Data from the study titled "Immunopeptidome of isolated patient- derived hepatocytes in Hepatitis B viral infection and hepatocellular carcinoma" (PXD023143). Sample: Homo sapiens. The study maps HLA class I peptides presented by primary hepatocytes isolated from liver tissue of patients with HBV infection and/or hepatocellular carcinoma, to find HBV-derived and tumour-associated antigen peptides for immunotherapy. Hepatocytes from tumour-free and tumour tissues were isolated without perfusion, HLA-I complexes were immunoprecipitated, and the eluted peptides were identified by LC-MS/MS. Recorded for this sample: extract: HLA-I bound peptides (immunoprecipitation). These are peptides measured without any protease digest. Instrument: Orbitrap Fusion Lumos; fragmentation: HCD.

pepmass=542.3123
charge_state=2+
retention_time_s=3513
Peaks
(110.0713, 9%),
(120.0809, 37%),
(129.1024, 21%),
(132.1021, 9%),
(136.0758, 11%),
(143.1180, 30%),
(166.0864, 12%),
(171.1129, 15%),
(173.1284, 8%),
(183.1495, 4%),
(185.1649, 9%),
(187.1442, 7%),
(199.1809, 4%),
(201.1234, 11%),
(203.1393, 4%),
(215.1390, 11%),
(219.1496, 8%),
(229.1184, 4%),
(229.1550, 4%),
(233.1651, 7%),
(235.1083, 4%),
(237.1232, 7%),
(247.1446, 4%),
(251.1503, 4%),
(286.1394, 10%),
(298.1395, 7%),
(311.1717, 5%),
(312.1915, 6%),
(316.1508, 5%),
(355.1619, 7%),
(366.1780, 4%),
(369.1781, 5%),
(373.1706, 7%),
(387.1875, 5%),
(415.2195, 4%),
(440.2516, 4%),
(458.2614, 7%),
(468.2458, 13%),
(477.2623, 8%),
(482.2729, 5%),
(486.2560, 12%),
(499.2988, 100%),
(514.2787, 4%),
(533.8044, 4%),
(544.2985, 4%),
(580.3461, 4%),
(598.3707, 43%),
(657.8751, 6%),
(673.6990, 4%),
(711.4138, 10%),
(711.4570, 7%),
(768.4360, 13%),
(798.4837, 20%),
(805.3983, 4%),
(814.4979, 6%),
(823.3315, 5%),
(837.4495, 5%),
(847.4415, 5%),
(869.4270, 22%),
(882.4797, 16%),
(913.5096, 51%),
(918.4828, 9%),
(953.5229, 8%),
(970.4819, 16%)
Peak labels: {"499.2988": "y5", "913.5096": "y9", "598.3707": "y6", "143.1180": "a2", "798.4837": "y8", "171.1129": "b2", "468.2458": "b5-H2O", "486.2560": "b5", "201.1234": "int(SL)", "286.1394": "b3", "173.1284": "int(SL-CO)", "355.1619": "b4-H2O", "373.1706": "b4", "711.4570": "y7", "298.1395": "int(DSL-H2O)", "458.2614": "a5", "316.1508": "int(DSL)", "482.2729": "y5-NH3", "415.2195": "int(VDSL)"}
Leading candidate: AVDSLVPIGRG
Posterior probability: 99%
Could also be: none close
Molecular formula: C47H82N14O15 | Error: +1.5 ppm | Bond coverage: 5 of 10 | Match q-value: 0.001 | Protein: ATP synthase F(1) complex subunit alpha, mitochondrial (ATP5F1A, P25705) | Location: 195-205 | Order taken from the database: A1-V2, P7-G11